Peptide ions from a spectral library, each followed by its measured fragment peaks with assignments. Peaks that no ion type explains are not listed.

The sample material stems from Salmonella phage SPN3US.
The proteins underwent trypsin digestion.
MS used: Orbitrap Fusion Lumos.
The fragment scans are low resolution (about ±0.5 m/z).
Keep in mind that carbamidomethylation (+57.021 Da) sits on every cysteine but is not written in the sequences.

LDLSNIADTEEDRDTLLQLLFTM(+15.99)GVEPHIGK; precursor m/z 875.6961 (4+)
120.1	576	imm. F
129.1	250	y1-H2O
201.1	518	a2
204.1	310	y2
229.1	691	b2
317.3	258	y3
342.1	274	b3
429.2	212	b4
454.2	189	y4
525.3	201	b5-H2O
543.2	406	b5
551.3	999	y5
552.2	390	y5 isotope
616.4	254	y11++
639.2	191	b6-NH3
656.3	220	b6
662.3	199	y6-H2O
680.3	360	y6
836.4	478	y8
837.3	252	y8 isotope
901.9	199	b16++
983.5	231	y9
1084.4	337	y10
1085.5	208	y10 isotope
1231.5	318	y11
1232.4	191	y11 isotope
Confidence: very strong, 99%

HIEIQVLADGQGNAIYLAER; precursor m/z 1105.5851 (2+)
136.0	544	imm. Y
175.1	612	y1
223.1	999	a2
251.1	767	b2
362.1	568	b3-H2O
375.2	295	y3
380.1	514	b3
493.3	422	b4
593.3	303	a5
621.3	614	b5
720.3	635	b6
833.4	280	b7
904.4	301	b8
1191.6	284	y11
Confidence: very strong, 99%

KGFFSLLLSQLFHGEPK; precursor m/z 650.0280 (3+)
110.1	227	imm. H
120.1	721	imm. F
129.2	573	y1-H2O
147.2	208	y1
187.2	213	y3++
226.2	208	y2-H2O
244.2	999	y2
284.1	181	b5++ or y5++
316.2	174	b3-NH3
333.2	169	b3
430.1	305	y4
469.3	174	y8-H2O++
480.2	222	b4
497.2	215	b9++
561.3	234	b10++
567.3	527	y5 or b5
578.3	169	y10++
644.2	279	prec-H2O+++
680.4	531	b6
714.3	676	y6
793.4	818	b7
827.4	371	y7
852.9	632	b15++
906.5	270	b8
955.4	190	y8
1042.5	442	y9
Confidence: very strong, 99%

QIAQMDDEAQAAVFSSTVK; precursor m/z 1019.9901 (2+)
120.1	662	imm. F
214.2	999	a2
242.1	447	b2
313.2	869	b3
521.2	490	y5
767.4	505	y7
909.4	464	y9
956.3	604	y18++
1002.4	456	b9
1237.5	476	y12
Confidence: very strong, 99%